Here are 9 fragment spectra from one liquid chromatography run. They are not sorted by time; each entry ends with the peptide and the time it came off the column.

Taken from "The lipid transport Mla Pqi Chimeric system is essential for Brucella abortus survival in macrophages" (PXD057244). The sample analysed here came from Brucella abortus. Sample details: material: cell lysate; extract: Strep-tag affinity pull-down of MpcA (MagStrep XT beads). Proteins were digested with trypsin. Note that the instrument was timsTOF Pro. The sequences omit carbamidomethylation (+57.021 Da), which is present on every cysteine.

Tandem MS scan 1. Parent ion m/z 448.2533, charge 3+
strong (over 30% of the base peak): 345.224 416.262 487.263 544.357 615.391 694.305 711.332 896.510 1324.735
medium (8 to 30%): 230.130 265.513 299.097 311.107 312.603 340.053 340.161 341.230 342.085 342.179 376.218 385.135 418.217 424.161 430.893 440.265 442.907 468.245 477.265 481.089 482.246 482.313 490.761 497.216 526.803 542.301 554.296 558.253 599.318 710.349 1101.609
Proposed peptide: QLKDNEAKAVAR, probability 99%
Annotation:
| m/z | ion |
|---|---|
| 416.262 | y4 |
| 544.357 | y5 |
| 345.224 | y3 |
| 615.391 | y6 |
| 711.332 | b6-NH3 |
| 487.263 | y9 2+ |
| 1101.609 | y10 |
| 542.301 | y10-H2O 2+ |
| 710.349 | b6-H2O |
| 490.761 | b9-H2O 2+ |
| 599.318 | b5 |
| 468.245 | b4-NH3 |
RT (min): 9.6

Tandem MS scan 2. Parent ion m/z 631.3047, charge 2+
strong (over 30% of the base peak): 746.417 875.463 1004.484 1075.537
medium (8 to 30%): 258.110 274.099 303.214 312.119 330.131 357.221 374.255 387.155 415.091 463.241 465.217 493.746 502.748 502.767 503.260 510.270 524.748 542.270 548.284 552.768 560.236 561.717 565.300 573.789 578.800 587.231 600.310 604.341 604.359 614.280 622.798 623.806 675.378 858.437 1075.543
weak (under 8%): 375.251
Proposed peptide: DAAEEAAETARK, probability 99%
Annotation:
| m/z | ion |
|---|---|
| 746.417 | y7 |
| 875.463 | y8 |
| 1004.484 | y9 |
| 1075.537 | y10 |
| 675.378 | y6 |
| 573.789 | y11 2+ |
| 604.341 | y5 |
| 330.131 | internal AEE |
| 493.746 | y9-H2O 2+ |
| 387.155 | b4 |
| 502.748 | y9 2+ |
| 587.231 | b6 |
| 258.110 | b3 |
| 622.798 | precursor-NH3 2+ |
| 357.221 | y3-NH3 |
| 374.255 | y3 |
| 303.214 | y2 |
| 312.119 | internal AEE-H2O |
| 858.437 | y8-NH3 |
RT (min): 11.9

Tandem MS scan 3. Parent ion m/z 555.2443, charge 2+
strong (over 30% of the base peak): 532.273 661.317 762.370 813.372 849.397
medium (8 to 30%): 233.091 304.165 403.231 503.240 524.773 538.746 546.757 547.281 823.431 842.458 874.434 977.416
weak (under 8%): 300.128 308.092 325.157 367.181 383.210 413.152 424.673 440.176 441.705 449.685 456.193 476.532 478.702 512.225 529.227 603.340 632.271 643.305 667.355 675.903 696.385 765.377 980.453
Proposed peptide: EMSTEEVER, probability 99%
Annotation:
| m/z | ion |
|---|---|
| 849.397 | y7 |
| 661.317 | y5 |
| 532.273 | y4 |
| 762.370 | y6 |
| 403.231 | y3 |
| 304.165 | y2 |
| 233.091 | a2 |
| 643.305 | y5-H2O |
| 980.453 | y8 |
RT (min): 13.0

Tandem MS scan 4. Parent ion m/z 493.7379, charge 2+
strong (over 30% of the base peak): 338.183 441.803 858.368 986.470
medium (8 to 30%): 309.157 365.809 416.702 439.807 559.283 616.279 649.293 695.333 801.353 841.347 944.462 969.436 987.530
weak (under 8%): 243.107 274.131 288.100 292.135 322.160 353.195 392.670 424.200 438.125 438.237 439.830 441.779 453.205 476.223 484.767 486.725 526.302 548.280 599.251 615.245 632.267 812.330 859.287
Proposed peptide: KGGQYDYR, probability 99%
Annotation:
| m/z | ion |
|---|---|
| 986.470 | precursor |
| 338.183 | y2 |
| 858.368 | y7 |
| 801.353 | y6 |
| 649.293 | b6 |
| 841.347 | y7-NH3 |
| 616.279 | y4 |
| 453.205 | y3 |
| 632.267 | b6-NH3 |
| 243.107 | internal GGQ |
| 599.251 | y4-NH3 |
| 392.670 | y6-NH3 2+ |
| 353.195 | b4-H2O |
RT (min): 8.8

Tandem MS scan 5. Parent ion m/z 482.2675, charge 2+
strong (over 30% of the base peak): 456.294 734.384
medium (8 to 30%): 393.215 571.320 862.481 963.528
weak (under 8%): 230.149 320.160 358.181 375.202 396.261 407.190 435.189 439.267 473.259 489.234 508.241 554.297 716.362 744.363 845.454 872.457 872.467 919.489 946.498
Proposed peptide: TKYDPIAR, probability 99%
Annotation:
| m/z | ion |
|---|---|
| 734.384 | y6 |
| 456.294 | y4 |
| 571.320 | y5 |
| 963.528 | precursor |
| 862.481 | y7 |
| 393.215 | b3 |
| 439.267 | y4-NH3 |
| 845.454 | y7-NH3 |
| 508.241 | b4 |
| 230.149 | b2 |
| 473.259 | precursor-H2O 2+ |
| 407.190 | internal KYD |
| 554.297 | y5-NH3 |
| 489.234 | internal YDPI |
| 375.202 | b3-H2O |
RT (min): 14.0

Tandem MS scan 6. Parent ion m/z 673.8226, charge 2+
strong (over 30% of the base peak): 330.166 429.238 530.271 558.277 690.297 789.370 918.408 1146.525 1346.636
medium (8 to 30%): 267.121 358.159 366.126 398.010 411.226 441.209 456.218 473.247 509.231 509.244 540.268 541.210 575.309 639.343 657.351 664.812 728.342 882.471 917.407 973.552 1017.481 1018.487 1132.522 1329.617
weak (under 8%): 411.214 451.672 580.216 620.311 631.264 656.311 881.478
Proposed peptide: SLEVEVCGPGSGR, probability 99%
Annotation:
| m/z | ion |
|---|---|
| 690.297 | y7 |
| 530.271 | y6 |
| 789.370 | y8 |
| 918.408 | y9 |
| 1346.636 | precursor |
| 330.166 | b3 |
| 558.277 | b5 |
| 1146.525 | y11 |
| 429.238 | b4 |
| 664.812 | precursor-H2O 2+ |
| 473.247 | y5 |
| 657.351 | b6 |
| 540.268 | b5-H2O |
| 411.226 | b4-H2O |
| 358.159 | internal EVE |
| 509.244 | y10 2+ |
| 639.343 | b6-H2O |
| 1017.481 | y10 |
| 456.218 | y5-NH3 |
RT (min): 25.4

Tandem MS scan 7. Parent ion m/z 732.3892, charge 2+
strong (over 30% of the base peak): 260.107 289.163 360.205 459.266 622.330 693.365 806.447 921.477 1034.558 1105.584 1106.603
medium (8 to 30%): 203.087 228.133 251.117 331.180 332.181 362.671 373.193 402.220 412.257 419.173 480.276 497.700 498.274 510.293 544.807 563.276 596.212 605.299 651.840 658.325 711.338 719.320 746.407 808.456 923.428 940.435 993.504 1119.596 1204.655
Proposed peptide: MGAVALDLAYVAGGR, probability 99%
Annotation:
| m/z | ion |
|---|---|
| 622.330 | y6 |
| 921.477 | y9 |
| 1034.558 | y10 |
| 360.205 | y4 |
| 1105.584 | y11 |
| 806.447 | y8 |
| 693.365 | y7 |
| 260.107 | b3 |
| 459.266 | y5 |
| 289.163 | y3 |
| 658.325 | b7 |
| 228.133 | internal GAV |
| 605.299 | y6-NH3 |
| 1204.655 | y12 |
RT (min): 42.4

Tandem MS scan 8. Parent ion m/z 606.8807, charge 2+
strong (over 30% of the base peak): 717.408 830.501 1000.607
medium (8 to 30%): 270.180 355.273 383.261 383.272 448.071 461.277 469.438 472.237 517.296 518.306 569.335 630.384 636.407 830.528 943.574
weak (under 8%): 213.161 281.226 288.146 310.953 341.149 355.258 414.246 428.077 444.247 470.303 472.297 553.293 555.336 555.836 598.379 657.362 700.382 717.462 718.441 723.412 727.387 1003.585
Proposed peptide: LVGIISIGDVVK, probability 99%
Annotation:
| m/z | ion |
|---|---|
| 1000.607 | y10 |
| 717.408 | y7 |
| 830.501 | y8 |
| 270.180 | b3 |
| 630.384 | y6 |
| 943.574 | y9 |
| 517.296 | y5 |
| 383.261 | b4 |
| 598.379 | precursor-NH3 2+ |
| 213.161 | b2 |
| 472.297 | y9 2+ |
| 700.382 | y7-NH3 |
RT (min): 47.2

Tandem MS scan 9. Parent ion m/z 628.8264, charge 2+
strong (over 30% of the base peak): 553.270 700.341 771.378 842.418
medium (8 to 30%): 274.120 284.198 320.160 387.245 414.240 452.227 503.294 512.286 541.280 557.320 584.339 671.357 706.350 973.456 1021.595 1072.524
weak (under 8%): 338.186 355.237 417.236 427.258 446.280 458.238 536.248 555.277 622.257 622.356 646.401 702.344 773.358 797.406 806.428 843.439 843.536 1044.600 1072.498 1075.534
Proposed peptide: ALVMAAFTNYR, probability 99%
Annotation:
| m/z | ion |
|---|---|
| 842.418 | y7 |
| 771.378 | y6 |
| 553.270 | y4 |
| 700.341 | y5 |
| 1072.524 | y9 |
| 973.456 | y8 |
| 557.320 | b6 |
| 320.160 | internal AFT |
| 452.227 | y3 |
| 284.198 | b3 |
| 274.120 | internal MAA |
| 338.186 | y2 |
| 536.248 | y4-NH3 |
RT (min): 40.1